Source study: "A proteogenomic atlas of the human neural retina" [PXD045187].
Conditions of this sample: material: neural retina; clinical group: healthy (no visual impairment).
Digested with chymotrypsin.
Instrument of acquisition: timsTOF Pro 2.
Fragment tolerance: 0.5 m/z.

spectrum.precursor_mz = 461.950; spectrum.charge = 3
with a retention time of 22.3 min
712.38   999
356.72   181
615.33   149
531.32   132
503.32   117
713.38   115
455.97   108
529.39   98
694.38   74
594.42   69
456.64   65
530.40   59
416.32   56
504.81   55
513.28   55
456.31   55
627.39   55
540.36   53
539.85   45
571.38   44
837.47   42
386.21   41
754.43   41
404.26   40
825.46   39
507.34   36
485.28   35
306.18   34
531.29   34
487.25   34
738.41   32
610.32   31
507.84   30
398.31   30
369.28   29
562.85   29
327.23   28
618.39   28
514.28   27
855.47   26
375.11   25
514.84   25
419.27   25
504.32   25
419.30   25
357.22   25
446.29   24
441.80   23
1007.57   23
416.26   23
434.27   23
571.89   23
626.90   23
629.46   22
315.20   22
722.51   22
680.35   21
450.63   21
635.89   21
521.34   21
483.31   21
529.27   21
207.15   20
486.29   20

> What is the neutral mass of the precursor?
1382.828 Da [(m/z − 1.00728) × 3].

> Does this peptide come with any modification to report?
Affirmative: carbamidomethylation on C4.

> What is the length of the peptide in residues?
The peptide is 12 residues long.

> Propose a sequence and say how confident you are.
ELKC[Carbamidomethyl]PKVIGVKL (0.99)

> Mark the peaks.
mz,ion
416.32,y4+
529.39,y5+
507.34,y9++
571.38,y10++
531.32,b4+
855.47,b7+
503.32,a4+
455.97,p-H2O+++